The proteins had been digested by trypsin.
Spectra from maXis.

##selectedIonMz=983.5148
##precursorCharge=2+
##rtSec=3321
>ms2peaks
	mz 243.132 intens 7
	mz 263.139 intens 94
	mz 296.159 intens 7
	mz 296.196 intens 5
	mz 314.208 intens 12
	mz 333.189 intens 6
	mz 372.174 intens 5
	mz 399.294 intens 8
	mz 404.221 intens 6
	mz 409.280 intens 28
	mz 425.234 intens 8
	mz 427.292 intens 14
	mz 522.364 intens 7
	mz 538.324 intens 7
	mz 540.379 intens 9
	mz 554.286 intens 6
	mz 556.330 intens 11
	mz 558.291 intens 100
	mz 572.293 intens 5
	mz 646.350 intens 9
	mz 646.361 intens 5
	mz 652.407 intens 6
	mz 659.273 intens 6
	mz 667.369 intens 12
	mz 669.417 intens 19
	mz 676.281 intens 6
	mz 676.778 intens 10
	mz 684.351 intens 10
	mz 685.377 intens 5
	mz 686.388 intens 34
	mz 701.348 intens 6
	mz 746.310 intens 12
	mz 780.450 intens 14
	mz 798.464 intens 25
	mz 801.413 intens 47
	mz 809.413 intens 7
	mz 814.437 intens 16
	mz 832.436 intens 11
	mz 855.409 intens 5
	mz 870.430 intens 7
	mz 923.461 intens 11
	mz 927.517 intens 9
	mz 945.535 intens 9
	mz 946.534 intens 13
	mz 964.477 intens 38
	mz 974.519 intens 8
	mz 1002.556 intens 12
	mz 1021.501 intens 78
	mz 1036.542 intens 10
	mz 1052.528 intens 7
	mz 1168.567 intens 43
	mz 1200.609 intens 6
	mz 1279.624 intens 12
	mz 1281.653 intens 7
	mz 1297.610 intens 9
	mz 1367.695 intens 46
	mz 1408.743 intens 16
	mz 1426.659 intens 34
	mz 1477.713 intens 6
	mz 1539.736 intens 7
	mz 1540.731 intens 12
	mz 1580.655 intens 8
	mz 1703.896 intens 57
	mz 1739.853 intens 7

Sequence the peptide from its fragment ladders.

The 2+ precursor ion, m/z 983.5148, has neutral mass 1965.015 Da.

y ladder from the C-terminus, baseline water + proton = 19.018:
y2 263.139: +244.121 = a gap, perhaps F + P, or L/I + M
y? 558.291: +295.152 = an unresolved gap
y? 686.388: +128.097 = K
y? 801.413: +115.025 = D
y? 964.477: +163.064 = Y
y? 1021.501: +57.024 = G
y? 1168.567: +147.066 = F
y? 1297.610: +129.043 = E
y? 1426.659: +129.049 = E
y? 1539.736: +113.077 = L/I
y? 1739.853: +200.117 = a gap, perhaps L/I + S, or T + V
Delta mass, final y ion to intact peptide (MH+): 226.17 = a gap consistent with L/I + L/I

b ladder from the N-terminus, baseline proton = 1.007:
b? 314.208: +313.201 = an unresolved gap
b? 427.292: +113.084 = L/I
b? 540.379: +113.087 = L/I
b? 669.417: +129.038 = E
b? 798.464: +129.047 = E
b? 945.535: +147.071 = F
b? 1002.556: +57.021 = G
b? 1408.743: +406.187 = an unresolved gap
b? 1703.896: +295.153 = an unresolved gap
Subtract the last b ion from the whole peptide (MH+, less water): 244.12 = a gap, perhaps F + P, or L/I + M

Joining the ladders at b 314.208 and y 1739.853: 87.03 = S

Result: <gap 226.17>SLLEEFGYDK<gap 295.153><gap 244.121>, incomplete where a mass is shown. Mass does not tell L from I, so L stands for either.

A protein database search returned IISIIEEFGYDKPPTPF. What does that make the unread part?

226.17 Da is II, whose residues add up to 226.168.
295.153 Da is PPT, whose residues add up to 295.153.
244.121 Da is PF, whose residues add up to 244.121.
Whole peptide: calculated 1965.014 Da, measured 1965.015.

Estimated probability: 99%
Fragment assignments: 243.132 int(IE); 263.139 y2; 296.159 int(PPT); 296.196 b3-H2O; 314.208 b3; 372.174 int(IEE); 399.294 a4; 409.280 b4-H2O; 427.292 b4; 522.364 b5-H2O; 540.379 b5; 558.291 y5; 669.417 b6; 686.388 y6; 780.450 b7-H2O; 798.464 b7; 801.413 y7; 870.430 y15++; 927.517 b8-H2O; 945.535 b8; 964.477 y8; 1002.556 b9; 1021.501 y9; 1168.567 y10; 1297.610 y11; 1408.743 b12; 1426.659 y12; 1539.736 y13; 1540.731 y13 13C; 1703.896 b15; 1739.853 y15